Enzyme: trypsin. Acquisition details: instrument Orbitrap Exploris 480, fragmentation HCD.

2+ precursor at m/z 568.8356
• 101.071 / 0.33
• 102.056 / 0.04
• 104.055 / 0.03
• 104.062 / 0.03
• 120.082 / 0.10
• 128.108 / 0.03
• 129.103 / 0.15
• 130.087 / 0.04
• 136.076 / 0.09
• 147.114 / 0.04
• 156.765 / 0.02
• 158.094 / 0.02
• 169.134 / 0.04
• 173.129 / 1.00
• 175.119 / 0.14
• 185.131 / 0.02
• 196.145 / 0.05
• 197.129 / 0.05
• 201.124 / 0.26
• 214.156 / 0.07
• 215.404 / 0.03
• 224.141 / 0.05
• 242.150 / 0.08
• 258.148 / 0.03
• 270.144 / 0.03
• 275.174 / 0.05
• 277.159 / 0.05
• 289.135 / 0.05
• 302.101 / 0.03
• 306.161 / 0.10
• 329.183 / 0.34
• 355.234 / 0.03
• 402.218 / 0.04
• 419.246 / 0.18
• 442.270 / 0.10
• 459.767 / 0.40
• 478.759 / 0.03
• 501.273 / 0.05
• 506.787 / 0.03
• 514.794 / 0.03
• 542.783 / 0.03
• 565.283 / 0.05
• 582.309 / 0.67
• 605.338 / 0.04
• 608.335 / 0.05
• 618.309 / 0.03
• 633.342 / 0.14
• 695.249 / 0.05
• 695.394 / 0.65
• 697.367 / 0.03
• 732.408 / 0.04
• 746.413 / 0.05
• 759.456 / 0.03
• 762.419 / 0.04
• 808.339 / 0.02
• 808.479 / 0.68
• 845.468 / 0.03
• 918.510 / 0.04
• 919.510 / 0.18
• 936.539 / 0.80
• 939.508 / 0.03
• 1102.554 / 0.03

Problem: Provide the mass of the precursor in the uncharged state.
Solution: That works out to 1135.657 Da: (m/z − 1.00728) × 2.

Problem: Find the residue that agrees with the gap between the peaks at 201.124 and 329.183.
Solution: Gap: 128.059 | Match: glutamine (Q) | Residue mass: 128.059

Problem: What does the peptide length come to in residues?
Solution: It contains 9 residues.

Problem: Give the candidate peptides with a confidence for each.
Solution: SIQLIYLMR
Certainty: 90%

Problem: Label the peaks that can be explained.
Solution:
101.071  immonium Q
104.055  immonium M
136.076  immonium Y
158.094  y1-NH3
173.129  a2
175.119  y1
201.124  b2
214.156  int. IQ-CO
242.150  int. IQ
289.135  y2-NH3
306.161  y2
329.183  b3
355.234  int. IQL
402.218  y3-NH3
419.246  y3
442.270  b4
565.283  y4-NH3
582.309  y4
695.394  y5
808.479  y6
919.510  y7-NH3
936.539  y7